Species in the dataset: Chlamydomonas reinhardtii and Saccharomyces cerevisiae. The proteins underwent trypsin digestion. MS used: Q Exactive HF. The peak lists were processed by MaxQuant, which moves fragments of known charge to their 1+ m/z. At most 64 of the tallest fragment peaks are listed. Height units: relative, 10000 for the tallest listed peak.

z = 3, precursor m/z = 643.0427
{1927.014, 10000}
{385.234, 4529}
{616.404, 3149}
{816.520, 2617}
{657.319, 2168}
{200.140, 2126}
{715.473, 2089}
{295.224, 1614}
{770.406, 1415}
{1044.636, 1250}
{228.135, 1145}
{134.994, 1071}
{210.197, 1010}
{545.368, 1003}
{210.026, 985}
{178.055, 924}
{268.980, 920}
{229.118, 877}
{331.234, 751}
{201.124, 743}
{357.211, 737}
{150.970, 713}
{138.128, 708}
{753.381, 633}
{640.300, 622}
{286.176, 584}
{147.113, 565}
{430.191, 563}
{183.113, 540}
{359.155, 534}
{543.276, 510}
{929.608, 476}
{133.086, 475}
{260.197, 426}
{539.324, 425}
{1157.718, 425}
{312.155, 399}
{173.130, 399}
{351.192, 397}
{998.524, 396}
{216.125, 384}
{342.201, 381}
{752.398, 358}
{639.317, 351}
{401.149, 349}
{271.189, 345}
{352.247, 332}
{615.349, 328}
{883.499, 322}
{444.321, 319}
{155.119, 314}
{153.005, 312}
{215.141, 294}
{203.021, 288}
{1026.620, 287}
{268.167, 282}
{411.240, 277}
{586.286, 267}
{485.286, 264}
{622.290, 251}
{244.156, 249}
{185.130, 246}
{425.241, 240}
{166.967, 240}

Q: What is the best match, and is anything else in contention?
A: NLTEQAIIDLTVATIAIK [near certain]

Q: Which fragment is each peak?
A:
| m/z | ion |
|---|---|
| 147.11 | y1 |
| 173.13 | internal TV-CO |
| 183.11 | internal TV-H2O |
| 185.13 | internal AI |
| 200.14 | a2 |
| 201.12 | internal TV |
| 215.14 | internal LT |
| 228.14 | b2 |
| 229.12 | internal ID |
| 260.20 | y2 |
| 268.17 | internal ATI-H2O |
| 286.18 | internal ATI |
| 312.16 | b3-NH3 |
| 331.23 | y3 |
| 342.20 | internal IID |
| 359.16 | internal TEQ |
| 444.32 | y4 |
| 545.37 | y5 |
| 586.29 | b5 |
| 616.40 | y6 |
| 639.32 | b6-H2O |
| 640.30 | b6-NH3 |
| 657.32 | b6 |
| 715.47 | y7 |
| 752.40 | b7-H2O |
| 753.38 | b7-NH3 |
| 770.41 | b7 |
| 816.52 | y8 |
| 883.50 | b8 |
| 929.61 | y9 |
| 998.52 | b9 |
| 1026.62 | y10-H2O |
| 1044.64 | y10 |
| 1157.72 | y11 |